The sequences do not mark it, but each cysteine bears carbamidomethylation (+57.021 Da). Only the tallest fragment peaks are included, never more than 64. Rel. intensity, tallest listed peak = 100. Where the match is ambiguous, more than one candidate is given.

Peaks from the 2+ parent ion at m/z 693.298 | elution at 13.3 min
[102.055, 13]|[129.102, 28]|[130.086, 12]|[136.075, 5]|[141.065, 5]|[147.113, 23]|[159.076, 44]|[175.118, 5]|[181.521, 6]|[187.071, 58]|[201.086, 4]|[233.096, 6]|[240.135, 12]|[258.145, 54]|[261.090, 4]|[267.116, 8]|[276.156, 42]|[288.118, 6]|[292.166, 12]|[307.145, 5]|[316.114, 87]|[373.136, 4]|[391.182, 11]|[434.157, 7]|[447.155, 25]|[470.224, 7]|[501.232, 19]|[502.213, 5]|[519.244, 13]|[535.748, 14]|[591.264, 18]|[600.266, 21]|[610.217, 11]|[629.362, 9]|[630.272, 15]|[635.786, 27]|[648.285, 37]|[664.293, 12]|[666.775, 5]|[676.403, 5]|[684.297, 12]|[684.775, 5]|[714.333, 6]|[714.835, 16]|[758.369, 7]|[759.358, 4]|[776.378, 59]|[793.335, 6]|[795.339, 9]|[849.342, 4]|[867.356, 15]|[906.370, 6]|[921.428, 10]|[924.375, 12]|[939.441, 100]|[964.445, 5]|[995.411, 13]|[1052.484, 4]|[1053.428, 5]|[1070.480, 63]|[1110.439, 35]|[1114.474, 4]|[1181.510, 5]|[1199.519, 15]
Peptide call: DAEMYKEQDEK - 99%
Mods: none
Formula: C57H88N14O24S
Monoisotopic mass: 1384.5817 Da
Explained intensity: 86%
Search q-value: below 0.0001
Protein: Heat shock protein (TGME49_251780, A0A125YYP6)
Fragment matches: 102.055 [immonium E], 129.102 [y(1)-H2O], 130.086 [y(1)-NH3], 136.075 [immonium Y], 147.113 [y(1)], 159.076 [a(2)], 187.071 [b(2)], 201.086 [internal AE], 233.096 [internal EM-CO], 258.145 [y(2)-H2O], 261.090 [internal EM], 276.156 [y(2)], 288.118 [a(3)], 292.166 [internal YK], 316.114 [b(3)], 373.136 [internal EQD], 391.182 [y(3)], 447.155 [b(4)], 470.224 [y(7)(2+)], 501.232 [y(4)-H2O], 502.213 [y(4)-NH3], 519.244 [y(4)], 535.748 [y(8)(2+)], 591.264 [y(9)-H2O(2+)], 600.266 [y(9)(2+)], 610.217 [b(5)], 630.272 [y(5)-H2O], 635.786 [y(10)(2+)], 648.285 [y(5)], 684.297 [prec-H2O(2+)], 758.369 [y(6)-H2O], 759.358 [y(6)-NH3], 776.378 [y(6)], 849.342 [b(7)-H2O], 867.356 [b(7)], 921.428 [y(7)-H2O], 939.441 [y(7)], 995.411 [b(8)], 1070.480 [y(8)], 1110.439 [b(9)], 1181.510 [y(9)-H2O], 1199.519 [y(9)]

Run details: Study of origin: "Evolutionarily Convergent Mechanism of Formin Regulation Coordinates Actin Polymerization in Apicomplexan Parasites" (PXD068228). Organism(s): Toxoplasma gondii ME49. Sample conditions: strain: ME49; extract: in-gel tryptic digest. Digestion: trypsin. The instrument used was Orbitrap Eclipse.